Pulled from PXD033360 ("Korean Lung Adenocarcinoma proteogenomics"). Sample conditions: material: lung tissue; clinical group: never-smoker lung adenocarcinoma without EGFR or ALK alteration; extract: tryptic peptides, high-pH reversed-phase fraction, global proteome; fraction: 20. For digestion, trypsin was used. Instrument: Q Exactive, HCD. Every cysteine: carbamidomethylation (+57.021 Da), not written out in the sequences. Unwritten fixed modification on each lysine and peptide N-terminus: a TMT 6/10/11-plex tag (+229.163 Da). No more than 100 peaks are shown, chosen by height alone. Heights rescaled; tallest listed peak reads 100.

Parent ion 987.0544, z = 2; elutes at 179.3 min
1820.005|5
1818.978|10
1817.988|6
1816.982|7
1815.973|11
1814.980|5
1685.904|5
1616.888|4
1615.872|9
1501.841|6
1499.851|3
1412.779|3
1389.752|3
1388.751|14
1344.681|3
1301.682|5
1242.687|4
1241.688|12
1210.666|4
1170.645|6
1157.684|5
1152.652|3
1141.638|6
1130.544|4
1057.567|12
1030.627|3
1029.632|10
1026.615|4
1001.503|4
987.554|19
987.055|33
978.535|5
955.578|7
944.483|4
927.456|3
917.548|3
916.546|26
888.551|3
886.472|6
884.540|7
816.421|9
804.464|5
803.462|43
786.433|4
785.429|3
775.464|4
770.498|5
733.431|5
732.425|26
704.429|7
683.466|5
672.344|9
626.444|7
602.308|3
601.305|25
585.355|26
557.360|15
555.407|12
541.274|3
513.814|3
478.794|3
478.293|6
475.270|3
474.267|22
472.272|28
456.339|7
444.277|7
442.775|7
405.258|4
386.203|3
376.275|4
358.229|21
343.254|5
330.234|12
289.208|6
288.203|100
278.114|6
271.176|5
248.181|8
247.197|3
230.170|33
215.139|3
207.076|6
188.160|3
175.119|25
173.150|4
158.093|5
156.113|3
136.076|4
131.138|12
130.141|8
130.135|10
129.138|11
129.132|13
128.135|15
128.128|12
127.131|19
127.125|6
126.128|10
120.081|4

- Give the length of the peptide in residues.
  16 amino acid residues.

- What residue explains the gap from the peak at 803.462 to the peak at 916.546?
  The residue matching the gap of 113.084 is leucine or isoleucine (L/I), residue mass 113.084.

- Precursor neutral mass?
  The neutral mass is 1972.094 Da, from (m/z − 1.00728) × 2.

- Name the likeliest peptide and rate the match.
  QNLFAIIQGGLDADLR (confident)

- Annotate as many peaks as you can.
  120.08 imm. F, 126.13 reporter, 127.13 reporter, 127.13 reporter, 128.13 reporter, 128.14 reporter, 129.13 reporter, 129.14 reporter, 130.14 reporter, 130.14 reporter, 131.14 reporter, 158.09 y1-NH3, 175.12 y1, 230.17 intact tag, 271.18 y2-NH3, 288.20 y2, 289.21 y2 isotope, 330.23 a1, 358.23 b1, 386.20 y3-NH3, 444.28 a2, 472.27 b2, 474.27 y4, 475.27 y4 isotope, 557.36 a3, 585.36 b3, 704.43 a4, 732.43 b4, 733.43 b4 isotope, 775.46 a5, 786.43 b5-NH3, 803.46 b5, 804.46 b5 isotope, 816.42 y8, 888.55 a6, 916.55 b6, 917.55 b6 isotope, 927.46 y9-NH3, 944.48 y9, 978.54 parent-NH3^2+, 987.06 parent^2+, 987.55 parent^2+ isotope, 1029.63 b7, 1030.63 b7 isotope, 1057.57 y10, 1157.68 b8, 1170.65 y11, 1241.69 y12, 1242.69 y12 isotope, 1388.75 y13, 1389.75 y13 isotope, 1499.85 b12, 1501.84 y14, 1615.87 y15, 1616.89 y15 isotope, 1685.90 b14

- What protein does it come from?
  Queuine tRNA-ribosyltransferase catalytic subunit 1 (QTRT1, Q9BXR0), residues 195 to 210.

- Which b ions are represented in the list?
  b1, b2, b3, b4, b5, b6, b7, b8, b12 and b14.